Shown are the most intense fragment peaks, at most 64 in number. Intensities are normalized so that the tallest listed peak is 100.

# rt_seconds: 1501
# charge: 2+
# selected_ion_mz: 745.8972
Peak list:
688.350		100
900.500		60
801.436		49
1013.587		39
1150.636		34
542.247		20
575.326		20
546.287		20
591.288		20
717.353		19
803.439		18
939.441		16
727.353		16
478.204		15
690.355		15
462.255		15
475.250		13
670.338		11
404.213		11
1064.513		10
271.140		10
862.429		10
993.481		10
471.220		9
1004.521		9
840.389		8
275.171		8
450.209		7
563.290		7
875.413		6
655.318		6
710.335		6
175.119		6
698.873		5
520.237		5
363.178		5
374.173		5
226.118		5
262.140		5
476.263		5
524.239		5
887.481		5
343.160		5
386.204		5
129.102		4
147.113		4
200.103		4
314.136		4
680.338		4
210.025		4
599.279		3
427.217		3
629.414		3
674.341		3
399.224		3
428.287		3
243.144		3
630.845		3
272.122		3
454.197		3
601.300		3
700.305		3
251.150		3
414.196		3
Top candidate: DPQHIVLPESLDK, 99%
PTMs: none
Calculated mass: 1489.7777 Da
Mass error: +1.5 ppm
Backbone bonds with an ion: 9 of 12
Residues the ladder does not order: D1-Q3, S10-L11
Fragment annotation:
129.102,y1-H2O
147.113,y1
226.118,internal-PQ
251.150,internal-HI
262.140,y2
314.136,internal-PES
363.178,internal-PQH
427.217,internal-LPES
450.209,a4
462.255,y4
476.263,internal-PQHI
478.204,b4
542.247,internal-PESLD
563.290,a5
575.326,internal-PQHIV
591.288,b5
630.845,y11-H2O++
670.338,y6-H2O
688.350,y6
690.355,b6
801.436,y7
803.439,b7
900.500,b8
1013.587,y9
1150.636,y10

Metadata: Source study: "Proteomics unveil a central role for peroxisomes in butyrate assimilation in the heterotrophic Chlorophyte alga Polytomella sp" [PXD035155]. The sample comes from Polytomella sp. SAG 198.80. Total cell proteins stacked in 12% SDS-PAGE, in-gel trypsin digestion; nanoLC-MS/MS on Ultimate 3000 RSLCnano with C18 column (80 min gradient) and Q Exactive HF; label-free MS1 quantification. Recorded for this sample: strain: SAG 198.80; material: cells; medium: HBP medium with butyrate (1 gC/L); time: exponential growth phase. The proteins underwent trypsin digestion. The mass spectrometer used for acquisition was Q Exactive HF.